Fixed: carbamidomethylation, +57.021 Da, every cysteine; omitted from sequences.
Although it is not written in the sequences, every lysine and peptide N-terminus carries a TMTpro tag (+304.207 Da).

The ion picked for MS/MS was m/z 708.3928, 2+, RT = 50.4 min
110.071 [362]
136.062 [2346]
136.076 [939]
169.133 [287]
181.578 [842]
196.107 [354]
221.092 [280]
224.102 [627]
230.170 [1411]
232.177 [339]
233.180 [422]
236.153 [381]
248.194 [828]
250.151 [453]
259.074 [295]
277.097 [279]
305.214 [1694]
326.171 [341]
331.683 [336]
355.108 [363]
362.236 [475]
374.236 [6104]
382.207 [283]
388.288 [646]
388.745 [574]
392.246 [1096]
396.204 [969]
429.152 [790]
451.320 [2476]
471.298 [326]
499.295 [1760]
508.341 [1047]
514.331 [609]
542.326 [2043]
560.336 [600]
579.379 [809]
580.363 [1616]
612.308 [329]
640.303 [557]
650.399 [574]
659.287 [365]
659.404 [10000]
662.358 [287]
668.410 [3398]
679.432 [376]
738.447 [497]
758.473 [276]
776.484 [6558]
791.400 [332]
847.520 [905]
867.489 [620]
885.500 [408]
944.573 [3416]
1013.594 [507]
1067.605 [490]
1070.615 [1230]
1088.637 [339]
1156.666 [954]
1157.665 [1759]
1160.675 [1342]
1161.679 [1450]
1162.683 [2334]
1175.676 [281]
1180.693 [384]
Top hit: S[Phospho]PAPVEK - 0.99
Mods: phosphorylation on S1; Elemental formula: C48[13C]14H105N10[15N]4O20P; Calculated monoisotopic mass: 1414.7718 Da; Share of listed intensity explained: 43%; Bond coverage: 6 of 6; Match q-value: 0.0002; Observed mass: 1414.771 Da; Order not shown by the fragments: none
Annotation: 305.21 tag ion; 326.17 int PVE; 388.75 y4++; 451.32 y1; 542.33 b3-H3PO4; 580.36 y2; 612.31 a3; 640.30 b3; 659.40 parent-H3PO4++; 679.43 y3; 738.45 b5-H3PO4; 758.47 y4-H2O; 776.48 y4; 847.52 y5; 867.49 b6-H3PO4; 944.57 y6

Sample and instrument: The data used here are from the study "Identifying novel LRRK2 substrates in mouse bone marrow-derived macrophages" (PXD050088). Sample from Mus musculus. Sample conditions: material: bone marrow-derived macrophages. Digestion enzyme: trypsin. Setup: Orbitrap Eclipse, HCD.